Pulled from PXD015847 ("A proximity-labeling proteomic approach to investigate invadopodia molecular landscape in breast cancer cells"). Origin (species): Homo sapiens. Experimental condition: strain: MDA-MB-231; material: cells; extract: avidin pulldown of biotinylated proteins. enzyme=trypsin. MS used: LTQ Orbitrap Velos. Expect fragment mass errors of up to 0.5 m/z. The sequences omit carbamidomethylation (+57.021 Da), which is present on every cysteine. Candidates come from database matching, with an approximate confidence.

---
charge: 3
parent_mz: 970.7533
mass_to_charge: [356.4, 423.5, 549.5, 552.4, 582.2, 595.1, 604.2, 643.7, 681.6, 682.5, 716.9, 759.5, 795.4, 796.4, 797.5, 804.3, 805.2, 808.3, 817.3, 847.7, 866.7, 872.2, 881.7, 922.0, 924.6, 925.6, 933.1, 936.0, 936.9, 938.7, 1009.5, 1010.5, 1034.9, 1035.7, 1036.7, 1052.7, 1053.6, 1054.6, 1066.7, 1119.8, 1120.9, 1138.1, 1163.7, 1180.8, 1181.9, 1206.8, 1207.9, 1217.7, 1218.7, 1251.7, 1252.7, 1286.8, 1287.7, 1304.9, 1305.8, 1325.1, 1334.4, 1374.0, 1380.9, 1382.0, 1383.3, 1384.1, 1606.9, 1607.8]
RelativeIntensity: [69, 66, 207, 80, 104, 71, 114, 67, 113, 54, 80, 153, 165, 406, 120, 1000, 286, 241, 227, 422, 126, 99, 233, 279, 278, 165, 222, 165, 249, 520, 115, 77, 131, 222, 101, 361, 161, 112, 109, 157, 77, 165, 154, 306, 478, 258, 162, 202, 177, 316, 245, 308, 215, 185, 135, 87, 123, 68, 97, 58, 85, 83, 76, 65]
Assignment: SFGTRPLS[Phospho]SGFSPEEAQQQDEEFEK
Confidence: 0.35
Not ruled out: SFGTRPLSS[Phospho]GFSPEEAQQQDEEFEK - 0.30; S[Phospho]FGTRPLSSGFSPEEAQQQDEEFEK - 0.15; SFGT[Phospho]RPLSSGFSPEEAQQQDEEFEK - 0.05
Source protein: 182 kDa tankyrase-1-binding protein (TNKS1BP1, Q9C0C2)
Ion assignments for the leading candidate:
  423.5 y3
  549.5 b5
  552.4 y4
  604.2 b12-H3PO4++
  681.6 y5
  682.5 y5 isotope
  716.9 b14-H3PO4++
  759.5 b7
  796.4 y6
  797.5 y6 isotope
  804.3 y13++
  817.3 b16-H3PO4++
  847.7 y14++
  924.6 y7
  925.6 y7 isotope
  1009.5 b19-H3PO4++
  1035.7 y8-NH3
  1036.7 y8-NH3 isotope
  1052.7 y8
  1066.7 b20-H3PO4++
  1119.8 b11-H3PO4
  1120.9 b11-H3PO4 isotope
  1163.7 y9-NH3
  1180.8 y9
  1181.9 y20++
  1206.8 b12-H3PO4
  1207.9 b12-H3PO4 isotope
  1217.7 b11
  1218.7 b11 isotope
  1251.7 y10
  1252.7 y10 isotope
  1286.8 b12-H2O
  1287.7 b12-H2O isotope
  1304.9 b12
  1305.8 b12 isotope
  1380.9 y11
  1382.0 y11 isotope
  1606.9 y13
  1607.8 y13 isotope